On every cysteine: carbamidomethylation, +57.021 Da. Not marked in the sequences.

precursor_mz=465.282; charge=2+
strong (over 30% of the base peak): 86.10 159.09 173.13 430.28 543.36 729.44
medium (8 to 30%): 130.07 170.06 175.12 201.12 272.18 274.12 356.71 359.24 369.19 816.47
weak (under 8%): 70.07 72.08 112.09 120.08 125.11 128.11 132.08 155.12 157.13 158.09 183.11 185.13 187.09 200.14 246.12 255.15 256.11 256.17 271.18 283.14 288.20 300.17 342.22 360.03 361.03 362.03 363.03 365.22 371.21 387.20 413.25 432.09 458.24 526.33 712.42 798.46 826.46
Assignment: LSWLAALR
Match confidence: confident, 99%
Modified residues: none; Monoisotopic mass: 928.5494 Da; Cleavages seen: 7 of 7; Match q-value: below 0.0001; Source protein: Exodeoxyribonuclease III (FRAAL1883, Q0RPJ8); Protein positions: 126-133; Protein's organism: Frankia alni; Observed mass: 928.549 Da
Peak identities:
- y1, 175.12
- y2, 288.20
- y3, 359.24
- y4, 430.28
- y5, 543.36
- y6, 729.44
- y6(2+), 365.22
- y7, 816.47
- b2, 201.12
- b3, 387.20
- y1-NH3, 158.09
- y2-NH3, 271.18
- y3-NH3, 342.22
- y4-NH3, 413.25
- y5-NH3, 526.33
- y6-NH3, 712.42
- y6-NH3(2+), 356.71
- y7-H2O, 798.46
- b2-H2O, 183.11
- b3-H2O, 369.19
- a2, 173.13
- internal LA-CO, 157.13
- internal LA, 185.13
- internal SW-CO, 246.12
- internal SW-H2O, 256.11
- internal LAA, 256.17
- internal WL-CO, 272.18
- internal SW, 274.12
- internal WL, 300.17
- internal WLA, 371.21
- internal SWLA, 458.24
- imm. L/I, 86.10
- imm. R-NH3, 112.09
- imm. W, 159.09

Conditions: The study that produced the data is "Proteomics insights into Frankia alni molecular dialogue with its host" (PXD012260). Derived from Frankia alni ACN14a. Sample details: strain: ACN14a. Proteins were subjected to digestion with trypsin. For these measurements the instrument was Q Exactive.